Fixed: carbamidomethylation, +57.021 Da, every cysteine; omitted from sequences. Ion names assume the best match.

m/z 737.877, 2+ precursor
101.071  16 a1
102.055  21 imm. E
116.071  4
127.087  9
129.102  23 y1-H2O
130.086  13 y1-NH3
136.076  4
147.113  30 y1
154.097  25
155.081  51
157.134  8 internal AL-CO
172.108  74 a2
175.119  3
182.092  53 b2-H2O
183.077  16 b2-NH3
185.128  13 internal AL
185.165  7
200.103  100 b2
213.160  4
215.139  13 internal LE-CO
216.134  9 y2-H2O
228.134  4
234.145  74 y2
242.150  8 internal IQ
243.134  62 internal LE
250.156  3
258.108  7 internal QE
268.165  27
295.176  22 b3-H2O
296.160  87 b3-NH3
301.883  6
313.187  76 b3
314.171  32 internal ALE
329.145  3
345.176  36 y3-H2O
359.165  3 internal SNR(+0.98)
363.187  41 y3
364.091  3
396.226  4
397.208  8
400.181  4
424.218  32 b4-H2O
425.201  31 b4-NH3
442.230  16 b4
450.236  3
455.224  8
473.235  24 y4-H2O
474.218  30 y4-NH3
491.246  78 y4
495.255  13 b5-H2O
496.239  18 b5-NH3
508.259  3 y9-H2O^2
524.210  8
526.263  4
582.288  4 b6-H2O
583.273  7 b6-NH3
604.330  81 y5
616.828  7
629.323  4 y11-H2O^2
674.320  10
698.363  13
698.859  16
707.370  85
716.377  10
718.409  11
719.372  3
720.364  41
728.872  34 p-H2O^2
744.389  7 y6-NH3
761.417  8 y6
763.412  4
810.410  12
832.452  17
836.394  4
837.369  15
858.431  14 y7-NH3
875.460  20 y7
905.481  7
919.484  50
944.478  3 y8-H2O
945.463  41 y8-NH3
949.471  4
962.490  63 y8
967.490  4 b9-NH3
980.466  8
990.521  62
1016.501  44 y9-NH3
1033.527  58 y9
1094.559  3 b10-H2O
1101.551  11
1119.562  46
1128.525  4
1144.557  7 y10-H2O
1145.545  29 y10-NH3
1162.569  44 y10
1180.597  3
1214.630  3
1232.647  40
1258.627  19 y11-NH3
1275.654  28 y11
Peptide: QALEASNR(+0.98)IQESK
Probability correct: 0.99
Modified residues: citrullination on R8
Elemental formula: C60H103N19O24
Bond coverage: 11 of 12
From protein: Desmoplakin (DSP, P15924)
Precursor neutral mass: 1473.739 Da
Residues whose order the peaks leave open: Q1-A2

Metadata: The biological source of the sample is Homo sapiens. Experimental condition: material: saliva; clinical group: healthy; fraction: 7. The protease here was trypsin. Fragmented by HCD.